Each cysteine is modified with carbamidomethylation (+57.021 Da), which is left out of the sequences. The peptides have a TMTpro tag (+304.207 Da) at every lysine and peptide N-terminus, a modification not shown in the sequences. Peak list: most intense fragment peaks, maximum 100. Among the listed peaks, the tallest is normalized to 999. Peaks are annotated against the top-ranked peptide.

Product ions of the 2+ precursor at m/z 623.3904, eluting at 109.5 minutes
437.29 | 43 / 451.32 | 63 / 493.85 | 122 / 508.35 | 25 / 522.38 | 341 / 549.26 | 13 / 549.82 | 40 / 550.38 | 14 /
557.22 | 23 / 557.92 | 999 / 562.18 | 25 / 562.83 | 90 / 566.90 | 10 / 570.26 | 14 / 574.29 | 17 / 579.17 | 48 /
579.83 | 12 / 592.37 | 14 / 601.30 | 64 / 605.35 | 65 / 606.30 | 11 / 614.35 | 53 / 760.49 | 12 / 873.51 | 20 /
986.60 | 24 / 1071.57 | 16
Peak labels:
601.30  y6
614.35  parent-H2O(2+)
873.51  b6
986.60  b7
Assignment: AAVVDLLGAL
Estimated probability: 90%
Theoretical neutral mass: 1244.7665 Da | Intensity explained: 7% | Backbone bonds with an ion: 3 of 9 | Measured neutral mass: 1244.766 Da | Cleavage: one end was not made by the enzyme

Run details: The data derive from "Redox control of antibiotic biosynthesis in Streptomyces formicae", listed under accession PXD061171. Source organism: Streptomyces formicae. Sample details: material: whole-cell biomass; medium: SFM agar; time: 5 days growth. The protease here was trypsin. Mass spectrometer: Orbitrap Eclipse. Fragmentation method: CID. Fragment tolerance: 0.5 m/z.